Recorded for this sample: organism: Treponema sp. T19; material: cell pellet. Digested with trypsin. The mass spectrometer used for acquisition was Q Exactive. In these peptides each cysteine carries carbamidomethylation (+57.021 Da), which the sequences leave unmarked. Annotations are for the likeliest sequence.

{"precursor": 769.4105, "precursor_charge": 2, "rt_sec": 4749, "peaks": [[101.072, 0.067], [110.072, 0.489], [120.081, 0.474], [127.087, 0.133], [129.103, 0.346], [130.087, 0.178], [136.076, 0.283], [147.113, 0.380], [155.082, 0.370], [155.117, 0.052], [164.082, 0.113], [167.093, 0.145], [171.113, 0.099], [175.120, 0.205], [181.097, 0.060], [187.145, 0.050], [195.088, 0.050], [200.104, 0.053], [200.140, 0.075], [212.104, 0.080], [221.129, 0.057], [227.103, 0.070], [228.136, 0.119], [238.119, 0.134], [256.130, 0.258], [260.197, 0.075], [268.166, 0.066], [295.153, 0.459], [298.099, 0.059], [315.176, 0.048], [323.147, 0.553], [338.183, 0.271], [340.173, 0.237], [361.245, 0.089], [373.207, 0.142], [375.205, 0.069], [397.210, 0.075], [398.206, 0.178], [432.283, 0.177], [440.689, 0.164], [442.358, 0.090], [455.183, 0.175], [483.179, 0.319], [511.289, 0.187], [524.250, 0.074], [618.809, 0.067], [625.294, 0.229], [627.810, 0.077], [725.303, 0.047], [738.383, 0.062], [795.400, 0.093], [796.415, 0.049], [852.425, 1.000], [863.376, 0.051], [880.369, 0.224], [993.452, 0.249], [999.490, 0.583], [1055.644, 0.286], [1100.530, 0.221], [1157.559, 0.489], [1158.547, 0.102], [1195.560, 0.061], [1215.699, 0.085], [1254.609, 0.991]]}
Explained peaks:
ion	m/z
y1 +R	175.120
y2 +Y	338.183
y4 +GE	524.250
y5 +T	625.294
y6 +L	738.383
y7 +G	795.400
y7++	398.206
y8 +G	852.425
y9 +F	999.490
y10 +T	1100.530
y11 +G	1157.559
y12 +P	1254.609
y12++	627.810
b2 +LG	171.113
y12-H2O++	618.809
internal PG-CO	127.087
internal PG	155.082
internal GGL	228.136
internal PGT-H2O	238.119
internal PGT	256.130
internal GIP	268.166
internal FGGL	375.205
Imm-F	120.081
Imm-Y	136.076
Peptide: LGIPGTFGGLTGEYR
Probability: 99%
Monoisotopic mass: 1536.7936 Da
Mass error: +8.3 ppm
Intensity explained: 51%
Bond coverage: 12 of 14
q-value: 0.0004
Measured neutral mass: 1536.806 Da